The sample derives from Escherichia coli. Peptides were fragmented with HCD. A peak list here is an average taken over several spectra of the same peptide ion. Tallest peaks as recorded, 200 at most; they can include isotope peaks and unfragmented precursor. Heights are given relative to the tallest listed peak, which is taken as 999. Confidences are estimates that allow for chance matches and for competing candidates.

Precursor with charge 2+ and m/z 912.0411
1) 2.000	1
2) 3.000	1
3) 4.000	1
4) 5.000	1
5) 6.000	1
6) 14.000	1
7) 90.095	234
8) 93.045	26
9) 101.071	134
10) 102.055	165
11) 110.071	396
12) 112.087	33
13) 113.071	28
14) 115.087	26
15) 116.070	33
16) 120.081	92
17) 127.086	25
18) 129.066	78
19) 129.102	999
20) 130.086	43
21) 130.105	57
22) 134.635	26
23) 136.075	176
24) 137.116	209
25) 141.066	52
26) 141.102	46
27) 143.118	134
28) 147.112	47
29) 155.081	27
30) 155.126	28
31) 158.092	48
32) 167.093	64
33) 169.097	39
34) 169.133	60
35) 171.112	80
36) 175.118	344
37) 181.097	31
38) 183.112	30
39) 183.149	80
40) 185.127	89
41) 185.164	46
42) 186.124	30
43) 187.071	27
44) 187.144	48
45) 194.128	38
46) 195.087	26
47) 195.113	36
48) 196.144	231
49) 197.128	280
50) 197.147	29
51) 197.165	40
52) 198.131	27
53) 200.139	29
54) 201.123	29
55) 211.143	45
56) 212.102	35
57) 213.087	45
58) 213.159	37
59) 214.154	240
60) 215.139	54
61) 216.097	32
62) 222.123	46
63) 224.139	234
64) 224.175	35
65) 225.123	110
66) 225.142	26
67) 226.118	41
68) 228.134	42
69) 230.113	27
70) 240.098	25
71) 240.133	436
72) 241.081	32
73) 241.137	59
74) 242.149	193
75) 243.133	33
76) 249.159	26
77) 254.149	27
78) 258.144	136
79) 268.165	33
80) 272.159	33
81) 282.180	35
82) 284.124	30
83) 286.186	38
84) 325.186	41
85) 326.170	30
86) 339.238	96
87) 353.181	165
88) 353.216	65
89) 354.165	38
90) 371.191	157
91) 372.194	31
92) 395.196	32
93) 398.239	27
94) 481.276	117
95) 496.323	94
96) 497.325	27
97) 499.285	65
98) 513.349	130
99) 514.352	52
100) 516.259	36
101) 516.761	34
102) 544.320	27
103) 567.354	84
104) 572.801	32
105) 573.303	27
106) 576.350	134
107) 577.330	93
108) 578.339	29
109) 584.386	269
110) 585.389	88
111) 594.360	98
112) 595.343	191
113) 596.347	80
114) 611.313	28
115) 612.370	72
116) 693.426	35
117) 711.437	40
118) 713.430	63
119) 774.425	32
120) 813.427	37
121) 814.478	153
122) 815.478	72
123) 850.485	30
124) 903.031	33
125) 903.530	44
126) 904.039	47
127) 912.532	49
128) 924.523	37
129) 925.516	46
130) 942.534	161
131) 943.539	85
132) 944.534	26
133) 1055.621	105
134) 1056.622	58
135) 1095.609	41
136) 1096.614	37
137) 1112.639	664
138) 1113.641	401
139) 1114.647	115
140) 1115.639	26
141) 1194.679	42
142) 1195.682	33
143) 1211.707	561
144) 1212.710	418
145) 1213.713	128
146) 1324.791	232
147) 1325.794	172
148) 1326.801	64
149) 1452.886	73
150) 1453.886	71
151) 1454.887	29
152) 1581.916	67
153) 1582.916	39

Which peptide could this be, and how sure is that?
QLEKIVGLQTEAPLKR
Confidence: 0.99

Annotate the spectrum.
- a1, 101.071
- imm E, 102.055
- imm R-NH3, 112.087
- int. AP-CO, 141.102
- int. GL-CO, 143.118
- y1-NH3, 158.092
- int. AP, 169.097
- int. GL, 171.112
- y1, 175.118
- int. PL-CO, 183.149
- int. IV-CO, 185.164
- int. PL, 211.143
- int. QT-H2O, 212.102
- int. IV, 213.159
- a2, 214.154
- int. LE-CO, 215.139
- b2-H2O, 224.139
- b2-NH3, 225.123
- b2-H2O iso1, 225.142
- int. QT, 230.113
- int. EK-H2O, 240.133
- int. EK-H2O iso1, 241.137
- b2, 242.149
- int. LE, 243.133
- int. EK, 258.144
- int. APL, 282.180
- y2-NH3, 286.186
- int. PLK, 339.238
- b3-H2O, 353.181
- b3-NH3, 354.165
- b3, 371.191
- b3 iso1, 372.194
- int. VGLQ, 398.239
- b4-H2O, 481.276
- y4-NH3, 496.323
- y4-NH3 iso1, 497.325
- b4, 499.285
- y4, 513.349
- y4 iso1, 514.352
- y5-NH3, 567.354
- y5, 584.386
- y5 iso1, 585.389
- b5-H2O, 594.360
- b5-NH3, 595.343
- b5-NH3 iso1, 596.347
- b5, 612.370
- b6-H2O, 693.426
- b6, 711.437
- y6, 713.430
- y7, 814.478
- y7 iso1, 815.478
- precursor-H2O++, 903.031
- precursor-NH3++, 903.530
- precursor-NH3++ iso1, 904.039
- y8-H2O, 924.523
- y8-NH3, 925.516
- y8, 942.534
- y8 iso1, 943.539
- y8 iso2, 944.534
- y9, 1055.621
- y9 iso1, 1056.622
- y10-NH3, 1095.609
- y10-NH3 iso1, 1096.614
- y10, 1112.639
- y10 iso1, 1113.641
- y10 iso2, 1114.647
- y10 iso3, 1115.639
- y11-NH3, 1194.679
- y11-NH3 iso1, 1195.682
- y11, 1211.707
- y11 iso1, 1212.710
- y11 iso2, 1213.713
- y12, 1324.791
- y12 iso1, 1325.794
- y12 iso2, 1326.801
- y13, 1452.886
- y13 iso1, 1453.886
- y13 iso2, 1454.887
- y14, 1581.916
- y14 iso1, 1582.916